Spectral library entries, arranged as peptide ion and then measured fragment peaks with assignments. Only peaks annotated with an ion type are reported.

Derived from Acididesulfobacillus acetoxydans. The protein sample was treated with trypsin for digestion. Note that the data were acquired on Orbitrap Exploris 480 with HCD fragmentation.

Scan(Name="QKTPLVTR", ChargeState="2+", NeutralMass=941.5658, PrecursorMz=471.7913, peakList=[(101.072, 15.6, "a1"), (112.088, 9.2, "immonium R-NH3"), (158.093, 36.9, "y1-NH3"), (175.120, 100.0, "y1"), (239.151, 21.1, "b2-H2O"), (240.135, 21.2, "b2-NH3"), (293.192, 11.1, "y5++"), (341.184, 14.7, "b3-NH3"), (358.212, 19.2, "b3"), (376.220, 14.0, "b7-NH3++"), (438.240, 19.6, "b4-NH3"), (455.265, 97.9, "b4"), (462.787, 52.4, "p-H2O++"), (463.281, 68.1, "p-NH3++"), (585.375, 69.5, "y5"), (686.428, 39.8, "y6")])
ID confidence: secure, 98%

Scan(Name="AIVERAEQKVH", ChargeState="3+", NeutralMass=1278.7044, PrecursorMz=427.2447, peakList=[(102.056, 8.6, "immonium E"), (110.072, 14.8, "immonium H"), (156.078, 66.3, "y1"), (157.134, 80.1, "a2"), (185.130, 12.0, "b2"), (255.147, 10.2, "y2"), (312.179, 10.1, "b6-NH3++"), (434.245, 4.6, "y7++"), (498.769, 14.5, "y8++"), (539.299, 10.3, "y9-H2O++"), (548.302, 100.0, "y9++"), (604.842, 7.9, "y10++")])
ID confidence: secure, 99%

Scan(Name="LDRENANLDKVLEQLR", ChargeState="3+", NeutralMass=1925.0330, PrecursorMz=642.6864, peakList=[(101.072, 7.9, "immonium Q"), (102.056, 8.0, "immonium E"), (175.120, 20.7, "y1"), (200.141, 6.7, "NL-CO internal"), (201.125, 22.5, "a2"), (228.137, 7.3, "NL internal"), (229.119, 8.6, "b2"), (244.132, 15.4, "DK internal"), (288.205, 7.5, "y2"), (407.196, 6.8, "b7++"), (416.265, 15.4, "y3"), (443.283, 19.0, "y7++"), (545.309, 34.0, "y4"), (566.654, 6.7, "y14+++"), (625.830, 18.7, "b11-H2O++"), (628.311, 7.1, "b5"), (634.834, 20.7, "b11++"), (635.341, 21.6, "b11++ isotope"), (637.022, 46.0, "p-NH3+++"), (658.391, 100.0, "y5"), (691.380, 16.2, "b12++"), (699.350, 16.2, "b6"), (757.461, 75.7, "y6"), (813.386, 42.2, "b7"), (885.555, 18.3, "y7"), (898.487, 12.2, "y15-NH3++"), (926.481, 18.9, "b8"), (1000.584, 20.6, "y8"), (1041.506, 58.1, "b9"), (1169.608, 10.5, "b10")])
ID confidence: secure, 99%